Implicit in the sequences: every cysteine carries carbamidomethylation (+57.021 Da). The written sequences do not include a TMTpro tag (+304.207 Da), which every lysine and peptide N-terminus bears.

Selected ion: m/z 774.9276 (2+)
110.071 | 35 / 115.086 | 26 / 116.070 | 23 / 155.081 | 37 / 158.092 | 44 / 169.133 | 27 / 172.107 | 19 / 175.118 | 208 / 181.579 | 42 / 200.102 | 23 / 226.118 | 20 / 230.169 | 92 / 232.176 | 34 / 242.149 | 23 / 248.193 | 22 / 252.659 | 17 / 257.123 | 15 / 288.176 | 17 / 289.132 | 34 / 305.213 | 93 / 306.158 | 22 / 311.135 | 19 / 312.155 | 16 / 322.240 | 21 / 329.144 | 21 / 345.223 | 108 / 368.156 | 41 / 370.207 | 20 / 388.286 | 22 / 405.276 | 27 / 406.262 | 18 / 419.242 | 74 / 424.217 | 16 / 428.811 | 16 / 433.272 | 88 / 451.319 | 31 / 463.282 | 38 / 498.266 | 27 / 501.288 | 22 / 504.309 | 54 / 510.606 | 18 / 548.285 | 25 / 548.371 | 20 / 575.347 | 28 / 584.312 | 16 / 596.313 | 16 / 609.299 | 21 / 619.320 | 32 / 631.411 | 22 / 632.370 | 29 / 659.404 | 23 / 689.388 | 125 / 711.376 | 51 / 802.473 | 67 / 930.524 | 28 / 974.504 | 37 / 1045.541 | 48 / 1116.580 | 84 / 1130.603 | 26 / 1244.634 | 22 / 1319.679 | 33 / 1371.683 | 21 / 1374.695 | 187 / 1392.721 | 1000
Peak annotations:
- y1, 175.12
- y2, 306.16
- y3, 419.24
- y4, 548.29
- y5, 619.32
- y9, 974.50
- y10, 1045.54
- y11, 1116.58
- b1, 433.27
- b2, 504.31
- b3, 575.35
- b4, 632.37
- b5, 689.39
- b6, 802.47
- b7, 930.52
- b9, 1130.60
- y1-17, 158.09
- y2-17, 289.13
- a1, 405.28
- internal AAG, 200.10
- internal AAGG, 257.12
- internal QAE-18, 311.14
- internal QAE, 329.14
- internal GLQA, 370.21
- tag ion, 305.21
Sequence: QAAGGLQAELMR [99%]
PTMs: only the fixed ones; Molecular formula: C59[13C]7H114N18[15N]2O20S; Error: -0.5 ppm; Share of listed intensity explained: 36%; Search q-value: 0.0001; From protein: Nuclear mitotic apparatus protein 1 (Numa1, E9Q7G0); Residues: 1386-1397; Taxon: Mus musculus; Observed mass: 1547.841 Da

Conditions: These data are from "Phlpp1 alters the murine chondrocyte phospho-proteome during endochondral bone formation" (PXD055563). The sample material stems from Mus musculus. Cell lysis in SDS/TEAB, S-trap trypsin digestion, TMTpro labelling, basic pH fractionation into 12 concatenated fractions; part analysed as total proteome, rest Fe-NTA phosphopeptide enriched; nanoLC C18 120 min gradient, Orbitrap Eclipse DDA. Recorded for this sample: material: chondrocytes; extract: total protein (unenriched); fraction: 12. Protease: trypsin.